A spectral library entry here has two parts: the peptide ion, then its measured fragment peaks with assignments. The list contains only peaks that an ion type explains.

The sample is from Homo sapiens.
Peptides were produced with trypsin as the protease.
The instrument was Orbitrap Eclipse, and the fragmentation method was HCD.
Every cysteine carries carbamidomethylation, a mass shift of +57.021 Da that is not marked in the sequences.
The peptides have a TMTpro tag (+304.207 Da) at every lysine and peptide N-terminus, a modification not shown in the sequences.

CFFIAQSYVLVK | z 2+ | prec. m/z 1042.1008
* 120.081 -> 109 "imm(F)"
* 136.075 -> 157 "imm(Y)"
* 305.214 -> 333 "cleaved tag"
* 350.171 -> 122 "int(SYV)"
* 437.250 -> 187 "a1"
* 451.320 -> 554 "y1"
* 465.245 -> 535 "b1"
* 550.388 -> 220 "y2"
* 584.319 -> 232 "a2"
* 612.314 -> 593 "b2"
* 663.473 -> 255 "y3"
* 731.388 -> 488 "a3"
* 759.382 -> 999 "b3"
* 762.540 -> 111 "y4"
* 844.471 -> 232 "a4"
* 872.467 -> 667 "b4"
* 943.503 -> 410 "b5"
* 1071.561 -> 203 "b6"
* 1140.582 -> 134 "b7-H2O"
* 1158.592 -> 132 "b7"
* 1303.643 -> 86 "b8-H2O"
* 1321.655 -> 103 "b8"
* 1420.725 -> 95 "b9"
Posterior probability: 0.99

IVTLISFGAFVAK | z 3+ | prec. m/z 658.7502
* 120.081 -> 889 "imm(F)"
* 235.107 -> 128 "int(SF)"
* 292.129 -> 177 "int(SFG)"
* 305.214 -> 171 "cleaved tag"
* 390.303 -> 117 "a1"
* 418.298 -> 367 "b1"
* 451.320 -> 548 "y1"
* 517.367 -> 276 "b2"
* 522.357 -> 999 "y2"
* 600.404 -> 336 "b3-H2O"
* 618.415 -> 704 "b3"
* 621.426 -> 354 "y3"
* 713.489 -> 208 "b4-H2O"
* 731.499 -> 870 "b4"
* 768.494 -> 143 "y4"
* 844.583 -> 375 "b5"
* 913.604 -> 364 "b6-H2O"
* 931.614 -> 172 "b6"
Posterior probability: 0.99

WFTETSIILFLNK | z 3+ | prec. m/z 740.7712
* 120.080 -> 227 "imm(F)"
* 199.180 -> 65 "int(II-CO)"
* 227.175 -> 64 "int(II)"
* 233.164 -> 135 "int(LF-CO)"
* 261.159 -> 64 "int(LF)"
* 305.214 -> 156 "cleaved tag"
* 451.320 -> 316 "y1"
* 491.295 -> 208 "b1"
* 548.336 -> 97 "y2-NH3"
* 565.363 -> 566 "y2"
* 638.363 -> 385 "b2"
* 678.447 -> 296 "y3"
* 721.401 -> 143 "b3-H2O"
* 825.516 -> 242 "y4"
* 868.453 -> 312 "b4"
* 938.600 -> 103 "y5"
* 951.490 -> 120 "b5-H2O"
* 969.500 -> 191 "b5"
* 1038.522 -> 999 "b6-H2O"
* 1056.533 -> 521 "b6"
* 1141.618 -> 54 "a7"
* 1151.606 -> 269 "b7-H2O"
* 1169.616 -> 231 "b7"
* 1282.702 -> 57 "b8"
Posterior probability: 0.99

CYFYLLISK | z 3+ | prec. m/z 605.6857
* 120.080 -> 285 "imm(F)"
* 136.075 -> 558 "imm(Y)"
* 199.180 -> 68 "int(LL-CO)"
* 227.175 -> 31 "int(LL)"
* 305.214 -> 64 "cleaved tag"
* 437.250 -> 39 "a1"
* 451.320 -> 251 "y1"
* 465.245 -> 329 "b1"
* 538.352 -> 672 "y2"
* 600.314 -> 116 "a2"
* 628.309 -> 629 "b2"
* 651.436 -> 261 "y3"
* 747.382 -> 223 "a3"
* 764.520 -> 85 "y4"
* 775.377 -> 999 "b3"
* 910.446 -> 215 "a4"
* 938.441 -> 777 "b4"
* 1023.530 -> 46 "a5"
* 1051.525 -> 232 "b5"
Posterior probability: 0.99

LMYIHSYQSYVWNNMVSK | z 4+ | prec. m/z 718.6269
* 110.071 -> 256 "imm(H)"
* 136.076 -> 233 "imm(Y)"
* 159.092 -> 381 "imm(W)"
* 305.214 -> 96 "cleaved tag"
* 418.299 -> 149 "b1"
* 451.320 -> 427 "y1"
* 481.777 -> 254 "b5++"
* 516.288 -> 184 "b6-H2O++"
* 525.292 -> 323 "b6++"
* 538.352 -> 999 "y2"
* 549.339 -> 147 "b2"
* 597.819 -> 188 "b7-H2O++"
* 606.824 -> 135 "b7++"
* 637.421 -> 375 "y3"
* 670.854 -> 427 "b8++"
* 705.364 -> 645 "b9-H2O++"
* 712.402 -> 377 "b3"
* 714.370 -> 308 "b9++"
* 786.896 -> 411 "b10-H2O++"
* 795.901 -> 178 "b10++"
* 825.487 -> 540 "b4"
* 845.435 -> 207 "b11++"
* 962.544 -> 135 "b5"
Posterior probability: 0.99